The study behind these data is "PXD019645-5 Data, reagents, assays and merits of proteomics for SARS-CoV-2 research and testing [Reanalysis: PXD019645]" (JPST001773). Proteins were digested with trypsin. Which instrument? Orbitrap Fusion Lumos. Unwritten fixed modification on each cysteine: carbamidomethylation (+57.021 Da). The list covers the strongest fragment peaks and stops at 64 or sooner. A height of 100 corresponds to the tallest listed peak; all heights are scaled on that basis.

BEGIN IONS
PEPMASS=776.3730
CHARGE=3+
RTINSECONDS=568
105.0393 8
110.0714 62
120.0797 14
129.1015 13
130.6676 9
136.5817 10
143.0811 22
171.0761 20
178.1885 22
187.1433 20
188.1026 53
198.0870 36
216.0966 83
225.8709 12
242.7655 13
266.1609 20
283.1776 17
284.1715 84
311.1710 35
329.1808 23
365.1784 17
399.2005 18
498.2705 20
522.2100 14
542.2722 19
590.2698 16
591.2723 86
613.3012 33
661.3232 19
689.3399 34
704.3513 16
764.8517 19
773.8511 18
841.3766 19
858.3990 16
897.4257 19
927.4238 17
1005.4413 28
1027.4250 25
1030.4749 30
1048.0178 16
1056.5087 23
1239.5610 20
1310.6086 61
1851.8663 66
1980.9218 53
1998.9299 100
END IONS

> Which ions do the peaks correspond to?
284.1715: y2 +HK; 399.2005: y3 +D; 498.2705: y4 +V; 613.3012: y5 +D; 1239.5610: y11; 1310.6086: y12 +A; 773.8511: y14^2 +HV; 1851.8663: y17 +GTF; 1998.9299: y18 +F; 1056.5087: y19^2 +L; 216.0966: b2 +NT; 329.1808: b3 +L; 129.1015: y1-18; 266.1609: y2-18; 764.8517: y14-18^2; 1980.9218: y18-18; 1048.0178: y19-17^2; 198.0870: b2-18; 311.1710: b3-18; 188.1026: a2; 110.0714: immonium H; 120.0797: immonium F

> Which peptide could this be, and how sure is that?
NTLFGTFHVAHSSSLDDVDHK, firm, 99%

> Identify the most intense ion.
Assignment for m/z 1998.9299: y18, i.e. the last 18 residues (FGTFHVAHSSSLDDVDHK), charge 1+.

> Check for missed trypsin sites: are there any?
Missed cleavages: none.

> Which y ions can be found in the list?
y2, y3, y4, y5, y11, y12, y14, y17, y18 and y19.